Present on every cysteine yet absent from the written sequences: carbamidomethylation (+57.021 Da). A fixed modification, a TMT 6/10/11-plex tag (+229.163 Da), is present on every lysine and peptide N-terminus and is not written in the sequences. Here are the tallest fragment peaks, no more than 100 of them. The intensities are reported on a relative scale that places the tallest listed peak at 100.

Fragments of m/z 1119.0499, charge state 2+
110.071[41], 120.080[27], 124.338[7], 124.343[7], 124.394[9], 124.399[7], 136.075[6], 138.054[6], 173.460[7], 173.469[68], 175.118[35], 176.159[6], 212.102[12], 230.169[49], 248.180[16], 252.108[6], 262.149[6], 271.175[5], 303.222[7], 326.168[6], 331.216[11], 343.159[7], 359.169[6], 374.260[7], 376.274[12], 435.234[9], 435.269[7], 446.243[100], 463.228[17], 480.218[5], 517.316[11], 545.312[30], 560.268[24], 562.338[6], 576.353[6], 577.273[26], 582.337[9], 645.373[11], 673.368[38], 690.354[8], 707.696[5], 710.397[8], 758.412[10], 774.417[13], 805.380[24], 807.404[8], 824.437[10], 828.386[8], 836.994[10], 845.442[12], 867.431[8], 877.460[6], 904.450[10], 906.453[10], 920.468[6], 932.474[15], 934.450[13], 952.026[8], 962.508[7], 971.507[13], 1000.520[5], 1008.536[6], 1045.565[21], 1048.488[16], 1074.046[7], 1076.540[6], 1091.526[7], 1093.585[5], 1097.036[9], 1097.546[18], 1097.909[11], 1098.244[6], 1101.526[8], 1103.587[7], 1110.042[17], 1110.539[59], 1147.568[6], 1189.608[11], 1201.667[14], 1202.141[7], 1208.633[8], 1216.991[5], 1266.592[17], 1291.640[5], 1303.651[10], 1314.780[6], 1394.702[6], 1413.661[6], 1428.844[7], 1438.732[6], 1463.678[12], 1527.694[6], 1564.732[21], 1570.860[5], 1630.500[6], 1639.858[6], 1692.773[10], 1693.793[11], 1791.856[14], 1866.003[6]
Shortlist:
  TDVQTCNAFFNQFFIR: 99%
Mods: only the fixed ones
Elemental formula: C99[13C]4H150N25[15N]O28S
Theoretical neutral mass: 2236.0938 Da
Precursor mass error: -3.8 ppm
Intensity explained: 48%
Cleavages seen: 13 of 15
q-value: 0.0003
Observed mass: 2236.085 Da
Labelled peaks:
b2	446.243
p-NH3^2+	1110.539
cleaved tag	230.169
b4	673.368
y1	175.118
b3	545.312
imm(F)	120.080
y12	1564.732
b9	1266.592
p-H2O^2+	1110.042
b7	1048.488
y14	1791.856
b6	934.450
b5	774.417
y7	971.507
y11	1463.678
a3	517.316
b1	331.216
a4	645.373
y9	1189.608
a6	906.453
y10	1303.651
y6	824.437
y13	1692.773
y4	582.337
y5	710.397
y6-NH3	807.404
y3	435.269
internal DVQ	343.159
a1	303.222
b10	1413.661
b11	1527.694
y2-NH3	271.175

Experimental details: The sample originates from Thermochaetoides thermophila. Sample conditions: strain: CGMCC 3.17990; material: mycelium; medium: CCM medium; time: 3 days growth; temperature: 30, 50 and 55 °C mixed in one TMT set; fraction: 7. The peptides come from proteins digested with trypsin. Which instrument and fragmentation? Q Exactive Plus and HCD.